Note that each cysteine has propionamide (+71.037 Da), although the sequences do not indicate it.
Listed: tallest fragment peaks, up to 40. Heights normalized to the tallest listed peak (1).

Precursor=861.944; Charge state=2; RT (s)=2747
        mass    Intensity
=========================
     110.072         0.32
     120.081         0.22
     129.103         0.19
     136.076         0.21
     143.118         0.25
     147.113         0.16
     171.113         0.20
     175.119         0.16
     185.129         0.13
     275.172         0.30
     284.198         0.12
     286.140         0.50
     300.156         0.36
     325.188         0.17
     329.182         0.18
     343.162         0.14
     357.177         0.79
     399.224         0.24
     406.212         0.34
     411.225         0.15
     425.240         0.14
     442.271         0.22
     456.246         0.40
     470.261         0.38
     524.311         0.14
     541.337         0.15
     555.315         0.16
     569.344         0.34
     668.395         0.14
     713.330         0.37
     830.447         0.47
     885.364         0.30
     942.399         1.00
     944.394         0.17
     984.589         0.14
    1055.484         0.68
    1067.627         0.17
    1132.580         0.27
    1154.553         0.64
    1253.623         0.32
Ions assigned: 147.113 -> y1 +K | 275.172 -> y3 +GA | 406.212 -> y4 +M | 713.330 -> y7 +GSY | 942.399 -> y10 +GGD | 1055.484 -> y11 +I | 1154.553 -> y12 +V | 1253.623 -> y13 +V | 171.113 -> b2 +GI | 286.140 -> b3 +D | 357.177 -> b4 +A | 470.261 -> b5 +L | 668.395 -> b7 +VV | 129.103 -> y1-H2O | 143.118 -> a2 | 329.182 -> a4 | 185.129 -> AL internal | 284.198 -> ALV internal | 300.156 -> IDA internal | 343.162 -> IGGD internal | 399.224 -> DALV internal | 136.076 -> immonium Y
Leading candidate: GIDALVVIGGDGSYMGAK (0.99)
Molecular formula: C75H123N19O25S | Calculated mass: 1721.8658 Da | Intensity explained: 65% | Backbone bonds with an ion: 11 of 17 | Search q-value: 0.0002 | Measured neutral mass: 1721.873 Da

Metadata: The proteins underwent trypsin digestion. Data acquired on Q Exactive.